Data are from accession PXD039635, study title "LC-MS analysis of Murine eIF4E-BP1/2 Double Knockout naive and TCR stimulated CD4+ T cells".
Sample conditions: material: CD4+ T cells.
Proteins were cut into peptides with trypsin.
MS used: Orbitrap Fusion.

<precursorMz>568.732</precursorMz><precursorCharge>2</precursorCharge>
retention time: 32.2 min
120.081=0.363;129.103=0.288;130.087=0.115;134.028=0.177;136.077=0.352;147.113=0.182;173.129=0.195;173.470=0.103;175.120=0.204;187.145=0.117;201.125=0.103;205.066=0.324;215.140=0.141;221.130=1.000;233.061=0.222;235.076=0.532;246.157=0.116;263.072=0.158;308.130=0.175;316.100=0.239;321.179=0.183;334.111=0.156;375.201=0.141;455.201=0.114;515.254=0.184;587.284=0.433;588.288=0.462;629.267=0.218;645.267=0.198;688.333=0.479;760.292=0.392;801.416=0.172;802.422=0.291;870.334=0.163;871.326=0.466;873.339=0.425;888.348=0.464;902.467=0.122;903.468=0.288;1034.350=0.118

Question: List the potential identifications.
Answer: TFQDC(cm)YSSK, secure

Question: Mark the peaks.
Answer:
immonium F: 120.081
y1-H2O+: 129.103
y1-NH3+: 130.087
immonium Y: 136.077
y1+: 147.113
a2+: 221.130
y3+: 321.179
y5+: 645.267
y6+: 760.292
y7-H2O+: 870.334
y7-NH3+: 871.326
y7+: 888.348
Looks chimeric with: C(cm)ATITPDEAR (2+), giving y1+ 175.120, b2+ 233.061, y2+ 246.157, b3+ 334.111, y3+ 375.201, y5+ 587.284, y6+ 688.333, y7+ 801.416, y8+ 902.467